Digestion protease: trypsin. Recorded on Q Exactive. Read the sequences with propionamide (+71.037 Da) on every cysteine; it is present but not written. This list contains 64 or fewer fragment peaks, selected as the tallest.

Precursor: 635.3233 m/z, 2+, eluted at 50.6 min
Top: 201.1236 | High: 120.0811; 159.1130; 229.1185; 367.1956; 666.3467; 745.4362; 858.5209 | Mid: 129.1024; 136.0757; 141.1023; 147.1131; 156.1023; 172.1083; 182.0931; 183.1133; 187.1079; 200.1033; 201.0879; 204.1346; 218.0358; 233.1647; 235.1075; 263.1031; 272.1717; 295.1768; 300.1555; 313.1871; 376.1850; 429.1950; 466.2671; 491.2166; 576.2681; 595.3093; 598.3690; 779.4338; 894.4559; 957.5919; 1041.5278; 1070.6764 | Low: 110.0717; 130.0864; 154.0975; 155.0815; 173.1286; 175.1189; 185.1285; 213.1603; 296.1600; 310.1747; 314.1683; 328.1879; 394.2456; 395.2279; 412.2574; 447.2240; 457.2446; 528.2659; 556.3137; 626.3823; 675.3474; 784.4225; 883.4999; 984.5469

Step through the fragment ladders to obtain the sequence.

At charge 2+, a precursor m/z of 635.3233 gives a neutral mass of 1268.632 Da.

Starting from water plus a proton (19.018), the y series reads from the C-terminus:
y1 147.1131: +128.0953 = K
y2 204.1346: +57.0215 = G
y3 367.1956: +163.0610 = Y
y4 466.2671: +99.0715 = V
y5 595.3093: +129.0422 = E
y6 666.3467: +71.0374 = A
y7 779.4338: +113.0871 = L/I
y8 894.4559: +115.0221 = D
y9 1041.5278: +147.0719 = F
Taking the last y ion from MH+ leaves 228.11 = tentatively D + L/I, or E + V, or M + P, order unknown

Start at 1.007 (a proton) and follow the b series from the N-terminus:
b2 229.1185: +228.1112 = tentatively D + L/I, or E + V, or M + P, order unknown
b3 376.1850: +147.0665 = F
b4 491.2166: +115.0316 = D

That gives (228.1112 Da)FDLAEVYGK; these steps do not settle the rest. L stands for leucine or isoleucine, which have the same mass.

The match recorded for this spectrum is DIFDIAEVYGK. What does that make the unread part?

- DI: calculated 228.111, observed 228.1112
Whole peptide: calculated 1268.629 Da, measured 1268.632.

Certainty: 0.99
Marked peaks:
* 120.0811 = Imm-F
* 129.1024 = y1-H2O
* 130.0864 = y1-NH3
* 136.0757 = Imm-Y
* 147.1131 = y1
* 185.1285 = internal IA
* 187.1079 = y2-NH3
* 201.0879 = internal AE
* 201.1236 = a2
* 204.1346 = y2
* 229.1185 = b2
* 235.1075 = internal FD-CO
* 263.1031 = internal FD
* 300.1555 = internal DIA
* 367.1956 = y3
* 376.1850 = b3
* 447.2240 = internal FDIA
* 466.2671 = y4
* 491.2166 = b4
* 595.3093 = y5
* 666.3467 = y6
* 779.4338 = y7
* 894.4559 = y8
* 1041.5278 = y9
Likely also present: QALVIFGGLVPR (2+, m/z 635.39): y1 175.1189, b2 200.1033, y2 272.1717, b3 313.1871, b4 412.2574, y6 598.3690, y7 745.4362, y8 858.5209, y9 957.5919, y10 1070.6764